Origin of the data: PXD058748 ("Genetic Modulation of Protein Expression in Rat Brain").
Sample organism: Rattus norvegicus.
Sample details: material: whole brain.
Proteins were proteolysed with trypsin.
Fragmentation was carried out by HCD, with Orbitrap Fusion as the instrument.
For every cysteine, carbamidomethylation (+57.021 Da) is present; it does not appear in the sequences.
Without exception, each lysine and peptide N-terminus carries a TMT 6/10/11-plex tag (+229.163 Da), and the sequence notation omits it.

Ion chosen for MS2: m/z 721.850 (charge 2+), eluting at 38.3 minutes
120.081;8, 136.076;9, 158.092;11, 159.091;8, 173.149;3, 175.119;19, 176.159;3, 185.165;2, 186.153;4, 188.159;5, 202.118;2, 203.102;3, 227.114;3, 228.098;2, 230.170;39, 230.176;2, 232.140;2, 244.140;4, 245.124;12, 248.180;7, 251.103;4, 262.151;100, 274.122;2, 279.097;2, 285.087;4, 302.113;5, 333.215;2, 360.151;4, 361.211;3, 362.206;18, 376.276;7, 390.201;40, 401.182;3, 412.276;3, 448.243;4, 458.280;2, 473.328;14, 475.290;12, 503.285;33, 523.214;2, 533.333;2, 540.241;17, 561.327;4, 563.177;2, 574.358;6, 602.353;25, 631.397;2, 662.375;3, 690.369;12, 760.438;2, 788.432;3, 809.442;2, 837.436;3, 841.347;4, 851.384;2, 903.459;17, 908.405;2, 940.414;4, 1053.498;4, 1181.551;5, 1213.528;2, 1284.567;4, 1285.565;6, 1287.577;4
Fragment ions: 175.12 y1; 262.15 y2; 540.24 y4; 841.35 y6; 940.41 y7; 1053.50 y8; 390.20 b1; 503.29 b2; 602.35 b3; 788.43 b4; 903.46 b5; 1181.55 b7; 158.09 y1-NH3; 244.14 y2-H2O; 245.12 y2-NH3; 360.15 y3-NH3; 523.21 y4-NH3; 362.21 a1; 475.29 a2; 574.36 a3; 760.44 a4; 251.10 internal-DY-CO; 279.10 internal-DY; 302.11 internal-WD; 401.18 internal-VWD; 136.08 Y immonium; 159.09 W immonium; 230.17 tag ion
Proposed peptide: CLVWDYDSR (0.99)
Molecular formula: C61[13C]4H96N15[15N]O19S
Theoretical neutral mass: 1441.6863 Da
Explained intensity: 75%
Protein: Copine-7 (Cpne7, H1UBN0)
Residues: 226-234
Taxon: Rattus norvegicus
Order taken from the database: Y6-D7